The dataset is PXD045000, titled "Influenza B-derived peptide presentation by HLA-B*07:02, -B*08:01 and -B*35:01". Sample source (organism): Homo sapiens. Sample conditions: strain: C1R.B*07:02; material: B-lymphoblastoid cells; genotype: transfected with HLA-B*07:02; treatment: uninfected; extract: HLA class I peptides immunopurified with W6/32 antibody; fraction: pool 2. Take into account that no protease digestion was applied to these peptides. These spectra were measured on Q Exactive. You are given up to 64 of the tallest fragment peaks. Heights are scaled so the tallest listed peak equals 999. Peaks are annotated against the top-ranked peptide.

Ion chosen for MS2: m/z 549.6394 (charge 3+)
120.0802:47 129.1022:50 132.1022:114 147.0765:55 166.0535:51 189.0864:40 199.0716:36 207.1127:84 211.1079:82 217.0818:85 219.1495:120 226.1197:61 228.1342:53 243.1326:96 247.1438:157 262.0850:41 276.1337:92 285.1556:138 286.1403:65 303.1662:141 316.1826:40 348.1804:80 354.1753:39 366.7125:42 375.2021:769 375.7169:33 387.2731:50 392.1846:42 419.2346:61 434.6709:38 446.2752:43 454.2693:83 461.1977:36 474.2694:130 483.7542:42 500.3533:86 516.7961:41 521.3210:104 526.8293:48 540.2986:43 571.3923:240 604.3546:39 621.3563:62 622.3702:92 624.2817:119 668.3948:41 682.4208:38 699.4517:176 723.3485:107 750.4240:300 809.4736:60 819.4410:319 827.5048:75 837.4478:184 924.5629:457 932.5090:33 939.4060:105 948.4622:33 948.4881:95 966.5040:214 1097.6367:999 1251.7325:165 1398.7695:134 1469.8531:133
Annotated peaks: {"y3": 387.27, "y4": 500.35, "y5": 571.39, "y6": 699.45, "y7": 827.50, "y8": 924.56, "b5": 624.28, "b6": 723.35, "b8": 948.46, "y6-NH3": 682.42, "y8-NH3++": 454.27, "a2": 207.11, "internal-PQQ": 354.18, "immonium F": 120.08}
Interpretation: SFKNM(ox)VPQQALVIR
Probability: 99%
Other contenders: none in contention
PTMs: oxidation on M5
Molecular formula: C73H123N21O20S
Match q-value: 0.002
Measured neutral mass: 1645.896 Da